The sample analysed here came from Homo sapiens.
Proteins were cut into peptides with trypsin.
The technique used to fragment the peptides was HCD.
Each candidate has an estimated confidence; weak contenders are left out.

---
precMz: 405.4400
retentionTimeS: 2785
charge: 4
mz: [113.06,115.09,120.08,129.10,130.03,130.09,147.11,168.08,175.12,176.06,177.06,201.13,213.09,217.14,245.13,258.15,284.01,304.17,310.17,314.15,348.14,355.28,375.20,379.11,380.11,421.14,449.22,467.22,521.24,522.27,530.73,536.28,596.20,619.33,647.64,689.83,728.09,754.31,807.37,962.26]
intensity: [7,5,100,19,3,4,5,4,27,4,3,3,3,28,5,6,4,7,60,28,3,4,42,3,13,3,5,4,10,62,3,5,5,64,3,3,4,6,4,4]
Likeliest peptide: [+42.0106]-IYSMRFC[+57.0215]PFAER
Probability correct: 0.90
Molecular formula: C73H107N19O19S2 | Monoisotopic mass: 1617.7432 Da | Precursor error: -7.6 ppm | Explained intensity: 69% | Cleavages seen: 5 of 11 | Species: Homo sapiens
Peak identities:
ion	m/z
F immonium	120.08
y1	175.12
int PF-CO	217.14
int PF	245.13
y2	304.17
y5++	310.17
y3	375.20
y4	522.27
y5	619.33